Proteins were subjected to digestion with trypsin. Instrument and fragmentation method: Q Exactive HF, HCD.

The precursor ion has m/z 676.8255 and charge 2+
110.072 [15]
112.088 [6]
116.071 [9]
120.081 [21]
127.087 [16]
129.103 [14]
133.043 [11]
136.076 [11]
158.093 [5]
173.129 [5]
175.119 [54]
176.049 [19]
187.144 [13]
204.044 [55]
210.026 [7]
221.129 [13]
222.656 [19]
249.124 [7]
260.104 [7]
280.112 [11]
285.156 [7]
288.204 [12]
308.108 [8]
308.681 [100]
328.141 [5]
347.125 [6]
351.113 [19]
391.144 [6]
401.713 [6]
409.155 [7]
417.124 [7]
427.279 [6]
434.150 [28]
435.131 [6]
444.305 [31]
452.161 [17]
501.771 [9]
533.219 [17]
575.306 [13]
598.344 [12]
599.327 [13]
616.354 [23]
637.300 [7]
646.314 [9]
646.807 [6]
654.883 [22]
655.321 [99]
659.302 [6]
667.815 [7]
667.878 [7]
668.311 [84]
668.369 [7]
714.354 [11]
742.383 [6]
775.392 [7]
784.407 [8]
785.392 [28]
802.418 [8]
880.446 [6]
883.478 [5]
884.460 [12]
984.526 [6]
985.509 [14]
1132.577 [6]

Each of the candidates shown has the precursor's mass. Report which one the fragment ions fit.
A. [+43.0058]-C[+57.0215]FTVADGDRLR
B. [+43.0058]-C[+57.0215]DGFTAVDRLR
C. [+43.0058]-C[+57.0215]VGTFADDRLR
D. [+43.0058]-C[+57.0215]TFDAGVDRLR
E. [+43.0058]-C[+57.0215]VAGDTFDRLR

A

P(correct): 0.90
Peak annotations:
175.119	y1
288.204	y2
444.305	y3
616.354	y5
308.681	y5++
802.418	y7
401.713	y7++
501.771	y9++
575.306	y10++
204.044	b1
351.113	b2
452.161	b3
158.093	y1-NH3
427.279	y3-NH3
598.344	y5-H2O
599.327	y5-NH3
714.354	y6-NH3
784.407	y7-H2O
785.392	y7-NH3
883.478	y8-H2O
884.460	y8-NH3
984.526	y9-H2O
985.509	y9-NH3
1132.577	y10-NH3
434.150	b3-H2O
176.049	a1
667.815	p-H2O++
668.311	p-NH3++
221.129	internal FT-CO
249.124	internal FT
112.088	immonium R-NH3
120.081	immonium F
133.043	immonium C(cam)